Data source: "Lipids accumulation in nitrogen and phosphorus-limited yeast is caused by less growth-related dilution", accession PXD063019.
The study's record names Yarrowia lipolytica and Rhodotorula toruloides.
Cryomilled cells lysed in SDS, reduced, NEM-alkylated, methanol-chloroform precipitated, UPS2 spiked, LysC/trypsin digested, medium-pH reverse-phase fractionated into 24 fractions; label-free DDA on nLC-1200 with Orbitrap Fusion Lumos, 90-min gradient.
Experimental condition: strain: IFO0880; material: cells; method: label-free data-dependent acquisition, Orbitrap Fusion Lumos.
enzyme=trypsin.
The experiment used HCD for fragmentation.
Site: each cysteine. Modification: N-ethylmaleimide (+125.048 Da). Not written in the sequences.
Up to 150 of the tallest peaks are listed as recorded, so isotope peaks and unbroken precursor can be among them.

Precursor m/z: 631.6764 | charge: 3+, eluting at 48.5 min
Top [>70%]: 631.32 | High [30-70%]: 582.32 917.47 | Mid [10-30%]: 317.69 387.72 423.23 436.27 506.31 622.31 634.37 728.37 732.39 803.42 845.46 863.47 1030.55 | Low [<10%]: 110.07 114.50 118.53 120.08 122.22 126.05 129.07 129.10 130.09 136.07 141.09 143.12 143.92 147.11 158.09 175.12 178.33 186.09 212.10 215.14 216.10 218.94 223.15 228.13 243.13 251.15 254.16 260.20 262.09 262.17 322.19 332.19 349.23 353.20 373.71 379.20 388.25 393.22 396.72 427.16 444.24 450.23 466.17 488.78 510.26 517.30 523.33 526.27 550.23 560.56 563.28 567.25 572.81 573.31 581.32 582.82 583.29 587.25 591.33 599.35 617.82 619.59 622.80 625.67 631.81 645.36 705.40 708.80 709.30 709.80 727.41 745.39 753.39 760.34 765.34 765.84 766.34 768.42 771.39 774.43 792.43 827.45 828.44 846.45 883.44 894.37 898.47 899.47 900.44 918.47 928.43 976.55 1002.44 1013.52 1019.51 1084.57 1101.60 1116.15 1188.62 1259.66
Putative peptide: HIAALQASAINASQEQLK
P(correct): 0.99
Modified residues: none | Monoisotopic mass: 1892.0116 Da | Precursor mass error: -2.2 ppm | Explained intensity: 48% | Cleavages seen: 16 of 17 | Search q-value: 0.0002 | Observed mass: 1892.007 Da
Peak labels: H immonium 110.07, y1-H2O 129.10, y1-NH3 130.09, y1 147.11, int(NA-CO) 158.09, int(NA) 186.09, int(SQ) 216.10, a2 223.15, int(IN) 228.13, b2 251.15, y2 260.20, b6(2+) 317.69, b3 322.19, b7(2+) 353.20, b8-H2O(2+) 387.72, y3 388.25, b4 393.22, b8(2+) 396.72, b9-H2O(2+) 423.23, y8-H2O(2+) 450.23, b10(2+) 488.78, b5 506.31, y4 517.30, b12-NH3(2+) 572.81, b12(2+) 581.32, b6 634.37, y5 645.36, b7 705.40, y6 732.39, b15(2+) 753.39, b8-H2O 774.43, b8 792.43, y7 803.42, b9-H2O 845.46, b9 863.47, y8-NH3 900.44, y8 917.47, y8 isotope 918.47, b10 976.55, y9-NH3 1013.52, y9 1030.55, y10-NH3 1084.57, y10 1101.60, y11 1188.62, y12 1259.66